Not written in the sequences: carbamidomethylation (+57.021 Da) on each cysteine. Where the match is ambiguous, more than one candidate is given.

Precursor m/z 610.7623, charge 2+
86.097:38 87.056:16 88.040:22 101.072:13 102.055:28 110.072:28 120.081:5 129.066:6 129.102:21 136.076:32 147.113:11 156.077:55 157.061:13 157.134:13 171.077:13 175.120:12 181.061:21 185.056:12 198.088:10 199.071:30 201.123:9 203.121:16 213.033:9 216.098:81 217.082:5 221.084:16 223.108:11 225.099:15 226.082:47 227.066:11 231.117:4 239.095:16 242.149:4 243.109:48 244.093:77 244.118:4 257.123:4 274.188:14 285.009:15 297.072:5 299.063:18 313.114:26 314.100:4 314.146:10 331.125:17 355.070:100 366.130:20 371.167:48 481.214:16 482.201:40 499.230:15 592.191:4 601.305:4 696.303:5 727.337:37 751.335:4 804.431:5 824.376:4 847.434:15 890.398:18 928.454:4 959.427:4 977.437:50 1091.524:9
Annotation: 156.077 y1+, 243.109 y2+, 314.146 y3+, 371.167 y4+, 499.230 y5+, 727.337 y7+, 890.398 y8+, 977.437 y9+, 244.093 b2+, 331.125 b3+, 225.099 y2-H2O+, 481.214 y5-H2O+, 482.201 y5-NH3+, 959.427 y9-H2O+, 226.082 b2-H2O+, 227.066 b2-NH3+, 313.114 b3-H2O+, 314.100 b3-NH3+, 592.191 b5-NH3+, 87.056 a1+, 216.098 a2+, 129.066 int(GA), 199.071 int(ES-H2O), 217.082 int(ES), 242.149 int(IQ), 257.123 int(QGA), 366.130 int(SYD), 86.097 Imm-L/I, 88.040 Imm-D, 101.072 Imm-Q, 102.055 Imm-E, 110.072 Imm-H, 136.076 Imm-Y
Assignment: NESYDIQGASH
P(correct): 0.99
Modifications: none; Formula: C50H73N15O21; Mass error: -0.4 ppm; Cleavages seen: 8 of 10; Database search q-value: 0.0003; Source protein: AT02348p (UQCR-C2, Q9VV75); Position in protein: 65-75; Organism: Drosophila melanogaster; Neutral mass: 1219.510 Da; Cleavage: one end was not made by the enzyme

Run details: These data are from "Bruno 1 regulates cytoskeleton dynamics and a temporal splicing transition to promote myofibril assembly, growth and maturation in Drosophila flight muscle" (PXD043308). Sample from Drosophila melanogaster. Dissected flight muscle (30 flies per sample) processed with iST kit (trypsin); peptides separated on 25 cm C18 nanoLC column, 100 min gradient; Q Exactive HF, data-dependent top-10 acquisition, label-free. Conditions of this sample: material: flight muscle. The enzyme used for digestion was trypsin. Instrument = Q Exactive HF; fragmentation = HCD.